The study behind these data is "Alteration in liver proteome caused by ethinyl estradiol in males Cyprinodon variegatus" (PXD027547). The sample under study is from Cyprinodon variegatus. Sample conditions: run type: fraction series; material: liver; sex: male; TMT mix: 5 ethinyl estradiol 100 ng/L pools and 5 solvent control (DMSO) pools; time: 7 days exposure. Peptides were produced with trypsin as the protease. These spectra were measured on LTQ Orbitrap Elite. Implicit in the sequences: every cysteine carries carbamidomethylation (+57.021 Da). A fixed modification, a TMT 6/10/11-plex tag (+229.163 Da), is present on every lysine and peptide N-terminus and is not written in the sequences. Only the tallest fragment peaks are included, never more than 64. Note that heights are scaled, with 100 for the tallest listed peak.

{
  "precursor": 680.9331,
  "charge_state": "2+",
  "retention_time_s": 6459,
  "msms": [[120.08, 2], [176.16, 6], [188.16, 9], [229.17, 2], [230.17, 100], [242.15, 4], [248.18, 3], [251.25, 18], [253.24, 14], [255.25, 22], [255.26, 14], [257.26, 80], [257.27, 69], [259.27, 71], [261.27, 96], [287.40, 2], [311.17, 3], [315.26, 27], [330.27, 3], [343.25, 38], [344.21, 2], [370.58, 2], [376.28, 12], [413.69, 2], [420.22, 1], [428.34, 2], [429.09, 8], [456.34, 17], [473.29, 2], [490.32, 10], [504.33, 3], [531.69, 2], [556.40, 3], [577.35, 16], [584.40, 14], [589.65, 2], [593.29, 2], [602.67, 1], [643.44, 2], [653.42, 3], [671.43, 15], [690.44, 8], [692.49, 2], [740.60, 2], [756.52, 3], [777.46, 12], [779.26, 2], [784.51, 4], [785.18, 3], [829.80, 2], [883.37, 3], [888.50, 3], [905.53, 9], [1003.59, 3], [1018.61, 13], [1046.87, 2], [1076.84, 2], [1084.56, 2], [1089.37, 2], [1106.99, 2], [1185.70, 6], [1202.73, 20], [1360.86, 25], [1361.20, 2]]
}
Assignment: LIQSLNSK
Probability: 80%
Alternatives: LIQSLSNK, probability 15%
These differ by one swap of neighbours.
Observed mass: 1359.852 Da
What each peak is under the best match:
y1: 376.28
y3: 577.35
y4: 690.44
y5: 777.46
y6: 905.53
y7: 1018.61
b1: 343.25
b2: 456.34
b3: 584.40
b4: 671.43
b5: 784.51
y6-17: 888.50
b4-18: 653.42
a1: 315.26
a2: 428.34
a3: 556.40
a4: 643.44
a5: 756.52
p: 1360.86
tag ion: 230.17